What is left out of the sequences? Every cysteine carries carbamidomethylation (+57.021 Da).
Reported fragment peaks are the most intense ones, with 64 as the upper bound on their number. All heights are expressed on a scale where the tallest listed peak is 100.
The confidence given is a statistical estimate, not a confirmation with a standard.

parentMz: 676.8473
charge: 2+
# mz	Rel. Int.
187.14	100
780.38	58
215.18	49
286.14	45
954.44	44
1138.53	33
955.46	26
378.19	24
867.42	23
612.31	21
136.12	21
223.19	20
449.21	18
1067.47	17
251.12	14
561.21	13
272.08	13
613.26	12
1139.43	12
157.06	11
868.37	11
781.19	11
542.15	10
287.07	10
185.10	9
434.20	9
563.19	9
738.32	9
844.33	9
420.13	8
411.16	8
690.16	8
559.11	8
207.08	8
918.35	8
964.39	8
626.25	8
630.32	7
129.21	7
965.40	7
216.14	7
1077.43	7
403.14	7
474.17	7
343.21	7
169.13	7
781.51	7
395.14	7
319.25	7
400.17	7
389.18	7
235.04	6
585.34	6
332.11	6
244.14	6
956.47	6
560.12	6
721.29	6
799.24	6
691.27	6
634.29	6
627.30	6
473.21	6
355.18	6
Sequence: TIALSSPAYACAK - 0.99
Chemical formula: C59H97N15O19S; Mass error: -0.4 ppm; Explained intensity: 59%; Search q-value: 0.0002; From protein: Coproporphyrinogen III oxidase (Tery_2218, Q112X7); Protein's organism: Trichodesmium erythraeum; Residues the ladder does not order: P7-A8, C11-K13
Peak annotations: 378.19 y(3) | 449.21 y(4) | 612.31 y(5) | 780.38 y(7) | 867.42 y(8) | 434.20 y(8)(2+) | 954.44 y(9) | 1067.47 y(10) | 1138.53 y(11) | 626.25 y(12)(2+) | 215.18 b(2) | 286.14 b(3) | 187.14 a(2) | 136.12 immonium Y | 781.19 y(7) isotope | 868.37 y(8) isotope | 955.46 y(9) isotope | 1139.43 y(11) isotope

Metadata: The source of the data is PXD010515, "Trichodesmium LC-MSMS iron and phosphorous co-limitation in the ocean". In terms of species, the sample is from Trichodesmium erythraeum IMS101. Sample conditions: strain: IMS101. enzyme=trypsin. Instrument = Orbitrap Fusion. Low-resolution MS/MS; allow 0.5 m/z on fragment masses.